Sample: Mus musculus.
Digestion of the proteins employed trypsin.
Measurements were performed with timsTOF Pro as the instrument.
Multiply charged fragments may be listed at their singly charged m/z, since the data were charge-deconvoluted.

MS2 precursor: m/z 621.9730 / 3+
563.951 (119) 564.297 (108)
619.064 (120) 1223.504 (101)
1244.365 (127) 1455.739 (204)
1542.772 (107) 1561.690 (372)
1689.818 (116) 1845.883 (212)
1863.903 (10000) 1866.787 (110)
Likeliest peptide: SSFSHYSGLK[+86.0368]HEDKR
Est. probability: 30%
Other possibilities: SSFSHYSGLKHEDK[+86.0368]R (prob. 5%)
Observed mass: 1862.897 Da
Peak annotations (first sequence):
1455.739 y11
1542.772 y12
563.951 y13+++
1561.690 b13
1689.818 b14
1863.903 parent